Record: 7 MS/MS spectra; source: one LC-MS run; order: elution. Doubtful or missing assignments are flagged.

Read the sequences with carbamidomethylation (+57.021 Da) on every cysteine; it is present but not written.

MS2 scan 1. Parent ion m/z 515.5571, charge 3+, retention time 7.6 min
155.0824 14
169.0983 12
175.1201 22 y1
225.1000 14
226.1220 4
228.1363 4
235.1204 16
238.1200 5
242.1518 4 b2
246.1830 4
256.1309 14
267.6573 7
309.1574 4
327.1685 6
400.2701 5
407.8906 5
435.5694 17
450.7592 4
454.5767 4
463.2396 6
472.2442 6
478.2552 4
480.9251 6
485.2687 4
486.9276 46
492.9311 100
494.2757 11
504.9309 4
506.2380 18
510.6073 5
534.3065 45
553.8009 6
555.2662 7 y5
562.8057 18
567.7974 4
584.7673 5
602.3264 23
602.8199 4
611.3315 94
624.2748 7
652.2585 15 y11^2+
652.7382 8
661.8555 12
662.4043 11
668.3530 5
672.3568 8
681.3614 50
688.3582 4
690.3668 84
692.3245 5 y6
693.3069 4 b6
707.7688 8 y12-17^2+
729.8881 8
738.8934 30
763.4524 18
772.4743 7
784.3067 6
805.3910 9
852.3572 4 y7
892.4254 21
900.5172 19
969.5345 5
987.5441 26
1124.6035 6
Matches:
* LQGSCFCHGHADR, probability 0.90

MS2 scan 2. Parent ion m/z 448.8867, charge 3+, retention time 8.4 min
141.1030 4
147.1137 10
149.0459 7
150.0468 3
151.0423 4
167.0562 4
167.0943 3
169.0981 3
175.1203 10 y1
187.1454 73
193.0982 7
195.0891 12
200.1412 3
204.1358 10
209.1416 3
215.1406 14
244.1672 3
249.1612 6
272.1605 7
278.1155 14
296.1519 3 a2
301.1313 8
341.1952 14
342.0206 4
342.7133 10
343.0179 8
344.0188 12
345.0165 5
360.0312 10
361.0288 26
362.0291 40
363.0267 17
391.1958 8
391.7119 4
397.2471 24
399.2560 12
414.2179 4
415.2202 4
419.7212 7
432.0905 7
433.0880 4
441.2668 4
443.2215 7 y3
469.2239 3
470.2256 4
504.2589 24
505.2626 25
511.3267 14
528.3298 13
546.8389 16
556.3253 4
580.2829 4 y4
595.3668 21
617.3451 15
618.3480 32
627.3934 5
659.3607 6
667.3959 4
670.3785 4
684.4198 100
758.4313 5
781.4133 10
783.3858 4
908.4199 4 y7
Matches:
* HWLAEQHHMR, probability 0.90

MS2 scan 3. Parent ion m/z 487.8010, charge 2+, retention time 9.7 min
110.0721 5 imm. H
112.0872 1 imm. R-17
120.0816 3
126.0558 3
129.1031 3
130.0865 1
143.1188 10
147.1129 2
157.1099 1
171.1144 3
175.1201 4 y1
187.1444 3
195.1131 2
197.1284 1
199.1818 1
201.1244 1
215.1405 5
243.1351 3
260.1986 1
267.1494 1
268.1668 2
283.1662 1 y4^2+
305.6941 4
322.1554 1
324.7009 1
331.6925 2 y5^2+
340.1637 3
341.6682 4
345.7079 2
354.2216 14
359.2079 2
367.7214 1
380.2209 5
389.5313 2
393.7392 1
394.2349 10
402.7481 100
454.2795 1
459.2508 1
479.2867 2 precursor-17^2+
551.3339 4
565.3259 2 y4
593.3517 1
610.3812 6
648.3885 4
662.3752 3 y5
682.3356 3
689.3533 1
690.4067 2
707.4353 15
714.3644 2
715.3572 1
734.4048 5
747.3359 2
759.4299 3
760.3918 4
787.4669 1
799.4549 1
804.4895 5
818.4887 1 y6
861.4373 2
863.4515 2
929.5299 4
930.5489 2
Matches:
* RRPRPHR, probability 0.85

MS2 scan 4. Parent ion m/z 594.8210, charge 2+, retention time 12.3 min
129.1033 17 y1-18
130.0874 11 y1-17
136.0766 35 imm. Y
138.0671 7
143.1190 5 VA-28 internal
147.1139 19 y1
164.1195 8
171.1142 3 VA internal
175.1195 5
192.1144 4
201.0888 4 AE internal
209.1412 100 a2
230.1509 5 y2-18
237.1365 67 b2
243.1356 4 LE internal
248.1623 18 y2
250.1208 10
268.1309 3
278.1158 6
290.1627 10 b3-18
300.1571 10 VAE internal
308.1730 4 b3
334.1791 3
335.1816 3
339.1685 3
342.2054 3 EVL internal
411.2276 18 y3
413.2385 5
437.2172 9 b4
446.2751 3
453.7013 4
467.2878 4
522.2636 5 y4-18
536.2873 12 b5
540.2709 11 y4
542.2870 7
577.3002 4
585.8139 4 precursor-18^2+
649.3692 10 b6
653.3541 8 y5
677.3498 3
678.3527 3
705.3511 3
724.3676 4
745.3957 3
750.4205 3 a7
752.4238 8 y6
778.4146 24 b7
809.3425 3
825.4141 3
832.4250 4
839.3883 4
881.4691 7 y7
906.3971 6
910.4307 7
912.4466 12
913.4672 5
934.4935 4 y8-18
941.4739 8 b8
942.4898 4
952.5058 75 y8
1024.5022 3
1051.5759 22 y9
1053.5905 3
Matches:
* HVAEVLEYTK, probability 0.99

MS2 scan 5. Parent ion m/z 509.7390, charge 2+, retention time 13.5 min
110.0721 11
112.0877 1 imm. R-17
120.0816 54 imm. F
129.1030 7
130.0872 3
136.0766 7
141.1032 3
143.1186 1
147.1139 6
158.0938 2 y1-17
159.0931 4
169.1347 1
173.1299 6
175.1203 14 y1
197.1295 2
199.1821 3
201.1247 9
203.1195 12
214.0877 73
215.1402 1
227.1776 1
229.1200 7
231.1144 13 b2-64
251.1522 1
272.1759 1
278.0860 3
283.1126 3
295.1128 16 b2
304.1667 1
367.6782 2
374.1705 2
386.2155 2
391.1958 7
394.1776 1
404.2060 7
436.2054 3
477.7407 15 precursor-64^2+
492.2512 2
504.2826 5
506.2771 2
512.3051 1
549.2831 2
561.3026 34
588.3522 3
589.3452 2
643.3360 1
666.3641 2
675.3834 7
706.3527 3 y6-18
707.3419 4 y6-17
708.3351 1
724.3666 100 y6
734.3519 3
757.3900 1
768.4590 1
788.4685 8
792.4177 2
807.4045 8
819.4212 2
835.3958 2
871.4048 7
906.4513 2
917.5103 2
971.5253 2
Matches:
* M[Oxidation]FSLDSFR, probability 0.60

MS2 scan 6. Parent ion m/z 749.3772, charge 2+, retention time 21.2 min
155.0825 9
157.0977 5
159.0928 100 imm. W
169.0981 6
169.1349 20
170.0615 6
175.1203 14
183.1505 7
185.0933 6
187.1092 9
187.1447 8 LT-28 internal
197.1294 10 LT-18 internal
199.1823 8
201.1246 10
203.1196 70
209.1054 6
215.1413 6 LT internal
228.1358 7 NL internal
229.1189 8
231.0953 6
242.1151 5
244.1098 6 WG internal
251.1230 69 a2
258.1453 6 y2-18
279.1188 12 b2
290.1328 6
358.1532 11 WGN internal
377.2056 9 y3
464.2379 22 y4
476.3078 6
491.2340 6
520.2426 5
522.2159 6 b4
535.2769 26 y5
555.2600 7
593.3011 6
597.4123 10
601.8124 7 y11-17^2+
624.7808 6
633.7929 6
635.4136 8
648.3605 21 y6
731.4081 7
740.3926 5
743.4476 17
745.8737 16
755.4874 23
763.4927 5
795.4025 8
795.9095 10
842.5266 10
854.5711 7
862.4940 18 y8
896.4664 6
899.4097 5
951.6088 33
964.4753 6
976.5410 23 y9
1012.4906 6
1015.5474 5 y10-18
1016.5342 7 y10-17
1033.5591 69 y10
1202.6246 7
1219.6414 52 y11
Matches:
* FMWGNLTLASTEK, probability 0.99

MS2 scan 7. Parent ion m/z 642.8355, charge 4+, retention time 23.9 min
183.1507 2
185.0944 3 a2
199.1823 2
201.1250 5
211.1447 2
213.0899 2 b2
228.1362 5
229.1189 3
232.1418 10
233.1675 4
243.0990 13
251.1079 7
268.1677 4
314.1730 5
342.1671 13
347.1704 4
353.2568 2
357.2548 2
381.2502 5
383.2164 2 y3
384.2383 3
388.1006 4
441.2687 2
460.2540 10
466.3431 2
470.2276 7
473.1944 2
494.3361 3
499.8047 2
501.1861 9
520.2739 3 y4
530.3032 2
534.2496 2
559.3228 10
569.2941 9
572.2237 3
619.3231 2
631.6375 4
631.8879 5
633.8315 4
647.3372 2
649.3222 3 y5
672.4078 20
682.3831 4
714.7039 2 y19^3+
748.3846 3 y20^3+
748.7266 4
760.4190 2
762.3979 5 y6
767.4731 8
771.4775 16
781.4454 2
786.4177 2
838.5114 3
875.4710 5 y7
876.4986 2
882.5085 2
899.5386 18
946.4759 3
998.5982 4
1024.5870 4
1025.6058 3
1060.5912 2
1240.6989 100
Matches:
* DPLTSLSHTELEAAEVILEHAHR, probability 0.90

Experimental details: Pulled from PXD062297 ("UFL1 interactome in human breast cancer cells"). Sampled organism(s): Homo sapiens. Anti-Flag magnetic bead immunoprecipitation from NETN lysates, SDS-PAGE, Coomassie-stained lanes excised, in-gel trypsin digestion, peptides in 0.5% formic acid; nanoLC (EASY-nLC 1000) on Q Exactive Plus. The sample was digested using trypsin. Fragmentation by HCD.